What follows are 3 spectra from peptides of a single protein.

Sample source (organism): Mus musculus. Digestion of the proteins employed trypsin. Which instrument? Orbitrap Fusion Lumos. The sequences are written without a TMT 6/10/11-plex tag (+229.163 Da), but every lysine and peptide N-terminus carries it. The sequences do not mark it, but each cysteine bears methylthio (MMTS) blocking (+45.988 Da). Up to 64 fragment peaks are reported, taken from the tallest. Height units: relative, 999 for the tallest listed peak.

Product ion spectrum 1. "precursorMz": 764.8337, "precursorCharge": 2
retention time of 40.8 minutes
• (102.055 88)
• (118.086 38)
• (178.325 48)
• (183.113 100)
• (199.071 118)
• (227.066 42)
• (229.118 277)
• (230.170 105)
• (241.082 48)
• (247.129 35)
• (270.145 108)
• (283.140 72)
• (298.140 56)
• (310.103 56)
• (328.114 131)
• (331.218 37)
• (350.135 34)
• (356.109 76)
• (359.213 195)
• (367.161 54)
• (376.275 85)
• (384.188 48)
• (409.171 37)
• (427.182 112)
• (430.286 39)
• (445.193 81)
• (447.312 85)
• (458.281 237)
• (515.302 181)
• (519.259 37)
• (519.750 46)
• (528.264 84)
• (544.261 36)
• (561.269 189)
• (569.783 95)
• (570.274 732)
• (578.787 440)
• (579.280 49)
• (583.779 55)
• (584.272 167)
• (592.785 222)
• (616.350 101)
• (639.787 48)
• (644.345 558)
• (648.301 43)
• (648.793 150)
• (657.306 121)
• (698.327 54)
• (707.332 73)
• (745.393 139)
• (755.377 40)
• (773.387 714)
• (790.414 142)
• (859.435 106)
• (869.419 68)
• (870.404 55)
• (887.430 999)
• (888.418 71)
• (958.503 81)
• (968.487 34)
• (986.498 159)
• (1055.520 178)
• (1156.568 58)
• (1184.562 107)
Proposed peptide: EVGEENVS[+79.9663]EEV, very high
Matched peaks: 887.430 b6; 773.387 b5; 644.345 b4; 229.118 y2-H2O; 458.281 b2; 359.213 b1; 515.302 b3; 1055.520 b8-H3PO4; 986.498 b7; 745.393 a5; 1184.562 b9-H3PO4; 859.435 a6; 230.170 intact tag; 616.350 a4; 102.055 imm. E; 958.503 a7; 445.193 y4-H3PO4; 869.419 b6-H2O; 870.404 b6-NH3; 755.377 b5-H2O; 430.286 a2; 118.086 y1; 331.218 a1; 544.261 y5-H3PO4; 247.129 y2; 968.487 b7-H2O

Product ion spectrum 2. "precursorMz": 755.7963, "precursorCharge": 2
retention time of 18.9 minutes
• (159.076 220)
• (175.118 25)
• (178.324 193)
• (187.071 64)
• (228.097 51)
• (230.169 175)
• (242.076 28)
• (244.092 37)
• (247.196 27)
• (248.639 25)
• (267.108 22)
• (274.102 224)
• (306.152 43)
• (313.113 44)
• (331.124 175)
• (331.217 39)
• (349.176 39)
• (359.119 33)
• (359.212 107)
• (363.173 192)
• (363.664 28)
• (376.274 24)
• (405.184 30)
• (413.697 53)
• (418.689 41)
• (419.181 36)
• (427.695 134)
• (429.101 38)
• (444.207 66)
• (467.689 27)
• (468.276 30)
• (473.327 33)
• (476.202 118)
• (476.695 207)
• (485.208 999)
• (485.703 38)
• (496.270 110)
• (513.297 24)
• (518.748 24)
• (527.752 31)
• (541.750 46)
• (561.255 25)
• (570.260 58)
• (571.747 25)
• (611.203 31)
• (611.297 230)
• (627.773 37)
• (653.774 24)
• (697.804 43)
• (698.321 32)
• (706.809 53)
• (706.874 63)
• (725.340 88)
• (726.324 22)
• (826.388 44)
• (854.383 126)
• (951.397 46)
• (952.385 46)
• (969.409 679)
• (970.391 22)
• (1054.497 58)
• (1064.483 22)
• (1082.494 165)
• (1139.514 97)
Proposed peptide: EHDNEDLGDS[+79.9663]A, very high
Matched peaks: 485.208 b6^2; 969.409 b6; 611.297 b3; 274.102 y3-H3PO4; 159.076 y2-H3PO4; 476.695 b6-NH3^2; 230.169 intact tag; 331.124 y4-H3PO4; 1082.494 b7; 427.695 b5^2; 854.383 b5; 476.202 b6-H2O^2; 496.270 b2; 359.212 b1; 1139.514 b8; 725.340 b4; 444.207 y5-H3PO4; 1054.497 a7; 570.260 b8^2; 706.809 precursor-H3PO4^2; 951.397 b6-H2O; 952.385 b6-NH3; 541.750 b7^2; 826.388 a5; 418.689 b5-H2O^2; 331.217 a1; 429.101 y4; 627.773 b9^2; 244.092 NE internal; 419.181 b5-NH3^2; 359.119 DNE internal; 468.276 a2; 561.255 b8-H2O^2; 1064.483 b7-H2O

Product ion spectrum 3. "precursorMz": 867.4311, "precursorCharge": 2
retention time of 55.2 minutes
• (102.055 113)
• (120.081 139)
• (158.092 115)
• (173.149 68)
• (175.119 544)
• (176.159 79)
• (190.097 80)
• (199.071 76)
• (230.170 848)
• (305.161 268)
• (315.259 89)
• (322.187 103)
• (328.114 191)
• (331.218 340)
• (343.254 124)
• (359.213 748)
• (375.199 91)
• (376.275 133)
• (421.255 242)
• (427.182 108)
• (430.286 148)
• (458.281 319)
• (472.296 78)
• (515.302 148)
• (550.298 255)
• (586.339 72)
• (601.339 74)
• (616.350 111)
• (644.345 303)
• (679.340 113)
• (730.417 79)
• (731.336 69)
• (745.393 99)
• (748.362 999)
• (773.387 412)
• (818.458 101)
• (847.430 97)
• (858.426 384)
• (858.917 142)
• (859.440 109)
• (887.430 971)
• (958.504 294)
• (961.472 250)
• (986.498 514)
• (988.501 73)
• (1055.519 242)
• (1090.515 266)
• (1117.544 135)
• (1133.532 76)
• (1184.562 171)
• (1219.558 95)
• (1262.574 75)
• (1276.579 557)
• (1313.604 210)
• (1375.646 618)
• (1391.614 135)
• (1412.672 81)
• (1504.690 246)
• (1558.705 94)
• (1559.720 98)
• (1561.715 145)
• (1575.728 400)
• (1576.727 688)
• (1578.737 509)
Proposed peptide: EVGEENVS[-18.0106]EEVFR, high
Matched peaks: 748.362 y6; 887.430 b6; 230.170 intact tag; 359.213 b1; 1375.646 y12; 1276.579 y11; 175.119 y1; 986.498 b7; 773.387 b5; 858.426 precursor-H2O^2; 331.218 a1; 458.281 b2; 644.345 b4; 958.504 a7; 305.161 y2-NH3; 1090.515 y9; 550.298 y4; 961.472 y8; 1055.519 b8; 421.255 y3; 1313.604 b10; 328.114 S[-18.0106]EE internal; 1184.562 b9; 515.302 b3; 430.286 a2; 858.917 precursor-NH3^2; 120.081 imm. F; 158.092 y1-NH3; 679.340 y5; 102.055 imm. E; 616.350 a4; 859.440 a6; 427.182 VS[-18.0106]EE internal; 322.187 y2; 745.393 a5; 847.430 y7; 1219.558 y10; 1412.672 b11; 199.071 S[-18.0106]E internal; 731.336 y6-NH3

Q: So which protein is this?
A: Histidine-rich calcium-binding protein (Hrc, Q9WVE4).

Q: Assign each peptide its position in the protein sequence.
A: EVGEENVSEEV (97-107), EVGEENVSEEVFR (97-109), EHDNEDLGDSA (120-130).

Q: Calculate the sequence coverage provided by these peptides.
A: Coverage = 24/738 residues = 3%.